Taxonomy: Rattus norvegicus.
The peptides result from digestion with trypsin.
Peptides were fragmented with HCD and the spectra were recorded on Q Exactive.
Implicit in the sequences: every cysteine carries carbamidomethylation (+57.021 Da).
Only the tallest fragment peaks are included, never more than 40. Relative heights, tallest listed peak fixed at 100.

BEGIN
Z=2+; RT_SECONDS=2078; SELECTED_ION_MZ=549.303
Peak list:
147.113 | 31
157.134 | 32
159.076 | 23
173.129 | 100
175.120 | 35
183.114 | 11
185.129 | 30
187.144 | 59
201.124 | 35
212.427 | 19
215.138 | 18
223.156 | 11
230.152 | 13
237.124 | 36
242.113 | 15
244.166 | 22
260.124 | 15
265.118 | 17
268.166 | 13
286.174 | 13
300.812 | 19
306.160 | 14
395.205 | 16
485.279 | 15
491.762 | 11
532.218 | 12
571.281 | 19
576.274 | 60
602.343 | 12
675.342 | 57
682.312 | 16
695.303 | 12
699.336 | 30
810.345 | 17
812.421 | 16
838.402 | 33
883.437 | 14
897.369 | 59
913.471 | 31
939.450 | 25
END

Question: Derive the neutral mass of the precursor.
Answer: Result 1096.591 Da; calc: (m/z − 1.00728) × 2.

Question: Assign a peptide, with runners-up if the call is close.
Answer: LATLQATHDK (0.99)

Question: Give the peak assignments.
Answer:
y1 147.11
a2 157.13
b2 185.13
b3-18 268.17
b3 286.17
y5 571.28
y6-17 682.31
y6 699.34
y7 812.42
y8 913.47
Probable second peptide in the scan: SATYVNTEGR/2 at m/z 549.27, with b2 159.08, y1 175.12, b3 260.12, y5 576.27, y6 675.34, y7 838.40, y8 939.45